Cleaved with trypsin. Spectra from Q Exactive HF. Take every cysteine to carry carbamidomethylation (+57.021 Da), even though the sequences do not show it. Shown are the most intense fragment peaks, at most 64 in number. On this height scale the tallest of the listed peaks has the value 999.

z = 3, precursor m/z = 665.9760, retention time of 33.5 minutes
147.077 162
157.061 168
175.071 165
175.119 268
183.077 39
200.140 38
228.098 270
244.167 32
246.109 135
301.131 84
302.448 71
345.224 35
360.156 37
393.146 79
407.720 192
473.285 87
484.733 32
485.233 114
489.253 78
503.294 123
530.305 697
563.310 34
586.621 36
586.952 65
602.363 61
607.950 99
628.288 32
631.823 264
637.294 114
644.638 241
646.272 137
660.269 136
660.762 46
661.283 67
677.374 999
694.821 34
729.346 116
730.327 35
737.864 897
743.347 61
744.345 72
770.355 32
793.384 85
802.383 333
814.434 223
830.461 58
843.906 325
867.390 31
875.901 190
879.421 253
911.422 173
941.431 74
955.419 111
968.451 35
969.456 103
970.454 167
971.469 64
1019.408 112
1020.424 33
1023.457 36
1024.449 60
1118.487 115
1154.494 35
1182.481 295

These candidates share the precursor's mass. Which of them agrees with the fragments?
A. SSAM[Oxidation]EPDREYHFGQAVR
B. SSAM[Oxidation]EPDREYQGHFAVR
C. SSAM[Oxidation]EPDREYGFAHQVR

A = SSAM[Oxidation]EPDREYHFGQAVR. Number of matched b and y ions: 19 for A, 15 for B and 14 for C.

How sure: 90%
Fragment annotation: y(6) at 677.37, y(12)^2 at 737.86, y(5) at 530.31, y(13)^2 at 802.38, y(14)-CH4SO^2 at 843.91, b(10) at 1182.48, b(3)-H2O at 228.10, y(1) at 175.12, y(10)^2 at 631.82, y(15)-CH4SO^2 at 879.42, prec-CH4SO^3 at 644.64, y(7) at 814.43, y(7)^2 at 407.72, y(14)^2 at 875.90, y(15)^2 at 911.42, b(2)-H2O at 157.06, b(2) at 175.07, a(2) at 147.08, b(11)^2 at 660.27, b(3) at 246.11, y(12)-NH3^2 at 729.35, b(9) at 1019.41, b(9)-CH4SO at 955.42, y(15)^3 at 607.95, y(4) at 473.29, y(13)-H2O^2 at 793.38, internal YH at 301.13, b(4) at 393.15, y(8)^2 at 489.25, y(3) at 345.22, y(14)-NH3^2 at 867.39